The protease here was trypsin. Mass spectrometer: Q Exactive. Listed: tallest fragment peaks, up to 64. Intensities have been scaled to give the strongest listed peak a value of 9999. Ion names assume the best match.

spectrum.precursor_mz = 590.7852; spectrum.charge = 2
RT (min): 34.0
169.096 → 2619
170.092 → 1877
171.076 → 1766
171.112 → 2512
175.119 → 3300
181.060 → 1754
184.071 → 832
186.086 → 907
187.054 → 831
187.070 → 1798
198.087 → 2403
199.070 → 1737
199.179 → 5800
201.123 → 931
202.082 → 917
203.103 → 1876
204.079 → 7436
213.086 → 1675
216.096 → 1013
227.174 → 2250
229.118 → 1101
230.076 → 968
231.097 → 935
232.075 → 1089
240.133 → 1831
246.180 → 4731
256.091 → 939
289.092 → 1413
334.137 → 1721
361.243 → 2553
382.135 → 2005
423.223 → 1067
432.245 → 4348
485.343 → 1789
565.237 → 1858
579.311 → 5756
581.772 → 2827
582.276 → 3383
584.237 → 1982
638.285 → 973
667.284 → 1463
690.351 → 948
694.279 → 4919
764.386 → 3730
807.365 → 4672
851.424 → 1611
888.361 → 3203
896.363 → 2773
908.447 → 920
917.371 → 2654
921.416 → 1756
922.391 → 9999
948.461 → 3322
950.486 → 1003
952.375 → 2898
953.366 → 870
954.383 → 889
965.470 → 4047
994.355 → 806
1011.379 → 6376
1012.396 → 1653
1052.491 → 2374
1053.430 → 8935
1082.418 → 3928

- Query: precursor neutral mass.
  It is 1179.556 Da, since (m/z − 1.00728) × 2 gives that value.

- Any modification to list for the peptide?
  No modification to report.

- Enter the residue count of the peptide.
  It has 12 residues.

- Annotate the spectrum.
  184.07 is int(SGG-H2O), 198.09 is b2-H2O, 199.07 is b2-NH3, 202.08 is int(SGG), 216.10 is b2, 246.18 is y2, 256.09 is b3-NH3, 334.14 is int(FGE), 432.25 is y4, 579.31 is y5, 581.77 is prec-H2O^2+, 582.28 is prec-NH3^2+, 584.24 is b7-H2O, 690.35 is y6-NH3, 764.39 is y7, 851.42 is y8, 908.45 is y9, 917.37 is b10-H2O, 965.47 is y10, 1052.49 is y11

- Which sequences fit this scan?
    QSGGSGQFGEVK, 99%

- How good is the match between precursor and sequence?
  The expected m/z is 590.7833, making the error +3.2 ppm.